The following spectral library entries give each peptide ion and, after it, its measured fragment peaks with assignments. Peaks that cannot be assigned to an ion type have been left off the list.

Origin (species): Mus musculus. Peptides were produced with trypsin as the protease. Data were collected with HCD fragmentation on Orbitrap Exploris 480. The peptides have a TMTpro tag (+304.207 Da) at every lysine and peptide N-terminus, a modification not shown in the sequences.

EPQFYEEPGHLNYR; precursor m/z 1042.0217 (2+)
1. <856.450, 999> (y7)
2. <434.261, 823> (b1)
3. <1649.785, 787> (y13)
4. <406.266, 254> (a1)
5. <175.120, 197> (y1)
6. <1277.601, 161> (y10)
7. <985.493, 146> (y8)
8. <1425.674, 126> (y11 M+1)
9. <305.217, 120> (whole tag)
10. <839.424, 108> (y7-NH3)
11. <226.121, 97> (internal PQ)
12. <1424.675, 97> (y11)
13. <1632.771, 97> (y13-NH3)
14. <1098.557, 75> (b6)
15. <1114.537, 73> (y9)
16. <682.336, 70> (internal PGHLNY)
17. <659.373, 66> (b3)
18. <452.229, 65> (y3)
19. <702.375, 63> (y5)
20. <292.143, 62> (internal PGH)
21. <373.190, 59> (internal PQF)
22. <565.314, 59> (y4)
23. <794.343, 58> (internal PQFYEE)
24. <969.510, 55> (b5)
25. <806.443, 54> (b4)
26. <1228.601, 49> (b7 M+1)
27. <1631.775, 48> (y13-H2O)
28. <405.228, 45> (internal PGHL)
29. <1227.601, 41> (b7)
30. <1535.711, 40> (y12-NH3)
31. <685.346, 40> (y5-NH3)
32. <251.152, 35> (internal HL)
33. <941.513, 34> (a5)
Assignment confidence: firm

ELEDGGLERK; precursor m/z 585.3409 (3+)
1. <482.303, 999> (y6²⁺)
2. <451.324, 669> (y1)
3. <791.414, 479> (b4)
4. <305.217, 471> (whole tag)
5. <434.261, 401> (b1)
6. <905.462, 342> (b6)
7. <676.391, 172> (b3)
8. <763.427, 164> (a4)
9. <547.347, 158> (b2)
Assignment confidence: firm

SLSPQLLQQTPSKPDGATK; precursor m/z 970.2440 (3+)
1. <592.368, 999> (b3)
2. <892.514, 975> (y6)
3. <817.482, 626> (b5)
4. <680.433, 535> (y4)
5. <930.568, 500> (b6)
6. <1043.652, 363> (b7)
7. <755.459, 350> (y9²⁺ M+1)
8. <1509.911, 343> (y9 M+1)
9. <1508.907, 333> (y9)
10. <505.335, 299> (b2)
11. <754.957, 284> (y9²⁺)
12. <392.249, 262> (b1)
13. <226.121, 236> (internal PQ)
14. <305.216, 221> (whole tag)
15. <1171.711, 198> (b8)
16. <451.324, 195> (y1)
17. <552.373, 160> (y2)
18. <1401.823, 148> (b10 M+1)
19. <829.482, 148> (internal PSKPD)
20. <1300.776, 139> (b9 M+1)
21. <339.205, 136> (internal PQL)
22. <574.358, 129> (b3-H2O)
23. <1400.820, 129> (b10)
24. <1299.773, 128> (b9)
25. <902.572, 114> (a6)
26. <1009.613, 102> (b13²⁺ M+1)
27. <789.486, 102> (a5)
28. <617.400, 100> (internal PSK)
29. <564.373, 99> (a3)
30. <805.983, 98> (y10²⁺ M+1)
31. <1610.960, 82> (y10 M+1)
32. <805.482, 79> (y10²⁺)
33. <477.339, 72> (a2)
34. <1609.959, 72> (y10)
35. <718.449, 71> (internal TPSK)
36. <242.152, 62> (internal QL)
37. <426.238, 56> (internal LSPQ)
38. <1324.823, 56> (y7)
39. <452.291, 54> (internal PQLL)
40. <795.460, 53> (y5)
41. <662.915, 53> (y7²⁺)
42. <1000.605, 53> (b13-NH3²⁺)
43. <1009.110, 52> (b13²⁺)
44. <580.350, 50> (internal PQLLQ)
45. <964.574, 49> (precursor-NH3³⁺)
46. <874.503, 48> (y6-H2O)
47. <257.127, 48> (internal QQ)
Assignment confidence: firm

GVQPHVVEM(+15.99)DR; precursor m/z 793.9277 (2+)
1. <761.925, 999> (precursor-CH4SO²⁺)
2. <175.120, 330> (y1)
3. <589.368, 315> (b3)
4. <934.481, 268> (y8-CH4SO)
5. <461.308, 153> (b2)
6. <412.245, 140> (b5²⁺)
7. <461.780, 114> (b6²⁺)
8. <433.313, 103> (a2)
9. <894.557, 100> (a6)
10. <922.555, 77> (b6)
11. <823.479, 71> (b5)
12. <373.186, 66> (y3-CH4SO)
13. <998.482, 57> (y8)
14. <1062.544, 56> (y9-CH4SO)
15. <362.239, 50> (b1)
16. <1394.722, 49> (b10-H2O)
17. <290.148, 49> (y2)
18. <1021.616, 48> (b7)
19. <601.297, 46> (y5-CH4SO)
20. <1161.616, 45> (y10-CH4SO)
21. <575.835, 45> (b8²⁺)
22. <561.373, 36> (a3)
23. <993.625, 34> (a7)
Assignment confidence: firm